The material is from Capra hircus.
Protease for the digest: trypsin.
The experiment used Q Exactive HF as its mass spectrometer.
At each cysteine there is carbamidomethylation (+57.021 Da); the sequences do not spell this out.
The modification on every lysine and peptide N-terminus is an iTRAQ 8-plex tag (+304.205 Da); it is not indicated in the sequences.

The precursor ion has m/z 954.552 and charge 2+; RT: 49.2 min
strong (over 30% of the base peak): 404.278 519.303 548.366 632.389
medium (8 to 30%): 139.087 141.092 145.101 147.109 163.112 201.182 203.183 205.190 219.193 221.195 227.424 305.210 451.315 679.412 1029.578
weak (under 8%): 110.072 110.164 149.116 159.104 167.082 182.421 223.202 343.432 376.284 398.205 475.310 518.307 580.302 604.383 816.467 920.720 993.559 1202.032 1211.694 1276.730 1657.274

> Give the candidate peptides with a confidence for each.
VDLPSVNLSMPK
P(correct): 0.99

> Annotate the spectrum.
305.210,tag ion
376.284,a(1)
404.278,b(1)
451.315,y(1)
519.303,b(2)
548.366,y(2)
604.383,a(3)
632.389,b(3)
679.412,y(3)
816.467,b(5)
993.559,y(6)
1029.578,b(7)
1211.694,b(9)-H2O
1276.730,y(9)

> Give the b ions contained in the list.
b1, b2, b3, b5 and b7.

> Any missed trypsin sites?
None present.